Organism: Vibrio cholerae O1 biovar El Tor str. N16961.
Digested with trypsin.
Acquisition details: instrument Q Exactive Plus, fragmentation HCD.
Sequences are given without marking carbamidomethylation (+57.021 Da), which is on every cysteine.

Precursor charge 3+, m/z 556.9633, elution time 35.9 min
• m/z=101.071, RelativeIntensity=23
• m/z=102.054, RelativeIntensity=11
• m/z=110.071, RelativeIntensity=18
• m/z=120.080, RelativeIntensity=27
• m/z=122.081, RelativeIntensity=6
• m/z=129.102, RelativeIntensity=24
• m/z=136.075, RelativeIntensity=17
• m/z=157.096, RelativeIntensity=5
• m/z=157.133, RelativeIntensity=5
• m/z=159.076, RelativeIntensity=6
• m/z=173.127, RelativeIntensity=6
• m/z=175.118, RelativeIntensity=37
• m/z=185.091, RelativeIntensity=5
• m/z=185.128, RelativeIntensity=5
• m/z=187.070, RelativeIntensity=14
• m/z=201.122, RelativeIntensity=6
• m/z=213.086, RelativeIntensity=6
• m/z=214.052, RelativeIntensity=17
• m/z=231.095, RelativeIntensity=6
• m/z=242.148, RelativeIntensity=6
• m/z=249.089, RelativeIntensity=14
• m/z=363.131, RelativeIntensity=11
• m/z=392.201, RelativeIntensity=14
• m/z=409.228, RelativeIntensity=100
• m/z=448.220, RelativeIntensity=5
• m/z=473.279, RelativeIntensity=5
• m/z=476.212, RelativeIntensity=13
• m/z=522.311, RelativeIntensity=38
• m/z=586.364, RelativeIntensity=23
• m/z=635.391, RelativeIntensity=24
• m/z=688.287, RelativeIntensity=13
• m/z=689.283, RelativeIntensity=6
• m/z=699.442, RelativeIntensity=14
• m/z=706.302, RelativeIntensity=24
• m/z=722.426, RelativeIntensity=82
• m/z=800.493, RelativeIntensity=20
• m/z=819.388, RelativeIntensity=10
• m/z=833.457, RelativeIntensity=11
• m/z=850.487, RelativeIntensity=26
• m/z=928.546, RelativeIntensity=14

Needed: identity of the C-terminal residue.
R, arginine.

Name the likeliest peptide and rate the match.
TM(ox)NITEIQSLLPHR
Est. probability: 0.99
Runners-up: none

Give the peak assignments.
101.07 imm. Q, 102.05 imm. E, 110.07 imm. H, 173.13 internal SL-CO, 175.12 y1, 185.09 b2-CH4SO, 201.12 internal SL, 213.09 internal TE-H2O, 231.10 internal TE, 242.15 internal IQ, 249.09 b2, 363.13 b3, 392.20 y3-NH3, 409.23 y3, 448.22 a4, 473.28 y8-H2O++, 476.21 b4, 522.31 y4, 635.39 y5, 688.29 b6-H2O, 689.28 b6-NH3, 706.30 b6, 722.43 y6, 819.39 b7, 833.46 y7-NH3, 850.49 y7

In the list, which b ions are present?
b2, b3, b4, b6 and b7.

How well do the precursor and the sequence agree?
Expected m/z 556.9628; deviation +0.9 ppm.